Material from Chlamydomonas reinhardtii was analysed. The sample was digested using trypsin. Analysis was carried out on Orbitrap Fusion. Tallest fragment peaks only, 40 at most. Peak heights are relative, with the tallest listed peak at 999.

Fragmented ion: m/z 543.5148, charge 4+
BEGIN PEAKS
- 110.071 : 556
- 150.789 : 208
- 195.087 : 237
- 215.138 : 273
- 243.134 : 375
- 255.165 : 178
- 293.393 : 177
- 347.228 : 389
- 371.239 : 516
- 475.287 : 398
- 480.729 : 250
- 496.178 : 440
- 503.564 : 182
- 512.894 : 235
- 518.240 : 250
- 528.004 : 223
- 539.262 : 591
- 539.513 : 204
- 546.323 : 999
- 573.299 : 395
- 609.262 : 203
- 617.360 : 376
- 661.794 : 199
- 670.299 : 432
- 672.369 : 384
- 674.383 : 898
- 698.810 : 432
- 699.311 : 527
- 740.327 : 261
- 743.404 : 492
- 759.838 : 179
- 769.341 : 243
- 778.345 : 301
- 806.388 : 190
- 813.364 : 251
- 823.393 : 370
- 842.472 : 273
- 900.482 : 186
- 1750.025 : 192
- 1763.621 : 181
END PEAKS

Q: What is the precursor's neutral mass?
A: The m/z less the proton mass (1.00728), all multiplied by 4, is 2170.030 Da.

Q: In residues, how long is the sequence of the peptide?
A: Its length is 21 residues.

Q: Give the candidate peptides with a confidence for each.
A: HGEGDLTLHYTDGTGAAQSLK
Conf.: 0.99

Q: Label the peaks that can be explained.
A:
110.071 H immonium
195.087 b2
215.138 int(LT)
347.228 y3
475.287 y4
480.729 b9²⁺
496.178 b5
539.262 precursor-NH3⁴⁺
539.513 precursor-NH3⁴⁺+i
546.323 y5
609.262 b6
617.360 y6
670.299 b12²⁺
674.383 y7
698.810 b13²⁺
699.311 b13²⁺+i
740.327 b14-H2O²⁺
813.364 b16²⁺
823.393 b8

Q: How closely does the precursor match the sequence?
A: We calculate m/z 543.5145, so the error is +0.5 ppm.

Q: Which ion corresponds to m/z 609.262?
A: m/z 609.262 is due to b6, that is, the first 6 residues (HGEGDL), charge 1+.

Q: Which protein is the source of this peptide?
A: glutathione-disulfide reductase (CHLRE_06g262100v5, A0A2K3DMT3), residues 264 to 284.

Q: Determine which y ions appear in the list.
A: y3, y4, y5, y6 and y7.